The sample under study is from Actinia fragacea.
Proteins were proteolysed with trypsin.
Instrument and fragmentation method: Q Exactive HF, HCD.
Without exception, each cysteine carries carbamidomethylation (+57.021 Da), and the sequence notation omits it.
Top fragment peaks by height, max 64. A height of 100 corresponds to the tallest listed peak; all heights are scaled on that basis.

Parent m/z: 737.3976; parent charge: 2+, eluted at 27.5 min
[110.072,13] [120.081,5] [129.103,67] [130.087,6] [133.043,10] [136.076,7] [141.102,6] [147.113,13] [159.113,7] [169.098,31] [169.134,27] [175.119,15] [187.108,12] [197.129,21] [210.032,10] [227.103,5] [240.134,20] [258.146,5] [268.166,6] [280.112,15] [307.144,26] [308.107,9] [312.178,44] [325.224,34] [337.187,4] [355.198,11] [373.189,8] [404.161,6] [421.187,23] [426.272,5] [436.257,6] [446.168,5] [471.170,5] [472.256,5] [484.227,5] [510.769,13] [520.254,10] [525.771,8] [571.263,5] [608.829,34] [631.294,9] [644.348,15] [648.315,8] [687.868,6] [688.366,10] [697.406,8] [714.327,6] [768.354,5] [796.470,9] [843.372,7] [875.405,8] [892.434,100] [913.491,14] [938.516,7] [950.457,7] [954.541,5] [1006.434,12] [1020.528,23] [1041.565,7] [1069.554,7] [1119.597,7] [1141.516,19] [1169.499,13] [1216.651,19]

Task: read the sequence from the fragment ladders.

Precursor record: m/z 737.3976 | charge 2+ | neutral mass 1472.781 Da.

Start at 19.018 (water plus a proton) and follow the y series from the C-terminus:
y1 147.113: +128.095 = K
y2 307.144: +160.031 = C(+57.02)
y3 421.187: +114.043 = N
y4 520.254: +99.067 = V
y5 648.315: +128.061 = Q
y7 892.434: +244.119 = a gap, perhaps F + P, or L/I + M
y8 1020.528: +128.094 = K
y9 1119.597: +99.069 = V
y10 1216.651: +97.054 = P
From the last y ion to the intact peptide (MH+): 257.14 = a gap, perhaps E + K, or R + T

The b series goes from the N-terminus, and its starting value is a proton (1.007):
b2 187.108: +186.101 = a gap, perhaps S + V
b3 258.146: +71.038 = A
b4 355.198: +97.052 = P
b(n) 954.541: +599.343 = an unread stretch

From these steps alone: [gap 186.101]APVK[gap 244.119]QVNCK.

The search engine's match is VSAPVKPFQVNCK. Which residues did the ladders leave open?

186.101: VS, 186.100 by calculation
244.119: PF, 244.121 by calculation
The peptide's calculated mass is 1472.781 Da.

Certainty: firm
What each peak is: {"y1+": 147.113, "y2+": 307.144, "y3+": 421.187, "y4+": 520.254, "y5+": 648.315, "y7+": 892.434, "y8+": 1020.528, "y8++": 510.769, "y9+": 1119.597, "y10+": 1216.651, "y10++": 608.829, "y11++": 644.348, "y12++": 687.868, "b2+": 187.108, "b3+": 258.146, "b4+": 355.198, "b9+": 954.541, "y1-H2O+": 129.103, "y1-NH3+": 130.087, "y3-NH3+": 404.161, "y5-NH3+": 631.294, "y7-NH3+": 875.405, "b2-H2O+": 169.098, "b3-H2O+": 240.134, "b4-H2O+": 337.187, "b5-H2O+": 436.257, "a2+": 159.113, "internal PV-CO": 169.134, "internal PV": 197.129, "internal APV": 268.166, "internal PVK": 325.224, "internal PFQ": 373.189, "internal PFQV": 472.256, "internal PVKPFQ": 697.406, "imm F": 120.081, "imm C(cam)": 133.043}